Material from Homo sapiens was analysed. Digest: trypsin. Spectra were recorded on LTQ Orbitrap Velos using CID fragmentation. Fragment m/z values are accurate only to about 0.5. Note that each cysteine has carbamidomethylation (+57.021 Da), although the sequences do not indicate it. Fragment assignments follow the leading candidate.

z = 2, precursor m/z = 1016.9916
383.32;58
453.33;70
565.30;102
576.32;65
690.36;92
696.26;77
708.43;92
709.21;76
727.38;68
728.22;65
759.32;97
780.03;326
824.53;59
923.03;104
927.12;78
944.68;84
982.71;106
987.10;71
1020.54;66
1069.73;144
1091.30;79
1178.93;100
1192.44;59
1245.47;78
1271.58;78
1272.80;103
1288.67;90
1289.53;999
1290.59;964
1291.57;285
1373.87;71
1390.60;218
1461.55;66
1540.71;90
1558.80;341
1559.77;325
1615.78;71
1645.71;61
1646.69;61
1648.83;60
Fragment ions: 383.32 -> y3; 759.32 -> y7; 1020.54 -> y10; 1192.44 -> y12; 1289.53 -> y13; 1390.60 -> y14; 696.26 -> y14++; 1461.55 -> y15; 1558.80 -> y16; 780.03 -> y16++; 1645.71 -> y17; 1271.58 -> y13-H2O; 1540.71 -> y16-H2O; 727.38 -> b8-NH3; 1290.59 -> y13 isotope; 1559.77 -> y16 isotope; 1646.69 -> y17 isotope
Ranking:
1. SNVSSPATPTASSSSSTTPTR(+10.01) (0.99)
Modifications: a heavy SILAC label on R21; Chemical formula: C74[13C]6H135N21[15N]4O36; Error: +5.0 ppm; Cleavages seen: 9 of 20; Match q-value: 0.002; Taxon: Homo sapiens